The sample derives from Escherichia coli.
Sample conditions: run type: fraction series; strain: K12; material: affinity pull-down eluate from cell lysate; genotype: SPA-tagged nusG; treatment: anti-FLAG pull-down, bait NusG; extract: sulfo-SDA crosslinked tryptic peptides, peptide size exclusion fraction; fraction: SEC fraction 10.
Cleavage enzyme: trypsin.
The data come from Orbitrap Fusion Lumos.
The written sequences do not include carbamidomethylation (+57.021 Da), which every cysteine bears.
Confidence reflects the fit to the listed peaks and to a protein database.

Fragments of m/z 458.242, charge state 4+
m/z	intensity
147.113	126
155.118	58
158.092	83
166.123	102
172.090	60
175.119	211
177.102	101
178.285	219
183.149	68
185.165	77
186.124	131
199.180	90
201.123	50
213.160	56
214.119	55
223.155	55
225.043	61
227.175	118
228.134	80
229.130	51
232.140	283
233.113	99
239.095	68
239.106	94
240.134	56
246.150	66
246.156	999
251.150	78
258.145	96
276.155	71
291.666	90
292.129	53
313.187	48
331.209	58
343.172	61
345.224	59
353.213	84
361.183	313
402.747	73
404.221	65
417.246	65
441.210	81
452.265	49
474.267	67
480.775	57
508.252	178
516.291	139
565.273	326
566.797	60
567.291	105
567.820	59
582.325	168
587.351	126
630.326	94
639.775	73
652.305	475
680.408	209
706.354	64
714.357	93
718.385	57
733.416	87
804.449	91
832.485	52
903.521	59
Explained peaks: 175.119 y1, 232.140 y2, 361.183 y3, 508.252 y4, 565.273 y5, 652.305 y6, 733.416 b5, 832.485 b6, 480.775 b7++, 516.291 b8++, 158.092 y1-NH3, 343.172 y3-H2O, 172.090 y3-H2O++, 292.129 FSG internal
Likeliest peptide: KRWYVVQAFSGFEGR
Match probability: 99%
Alternatives: none
Mods: none
Elemental formula: C86H124N24O21
Share of listed intensity explained: 32%
Backbone bonds with an ion: 10 of 14
Measured neutral mass: 1828.939 Da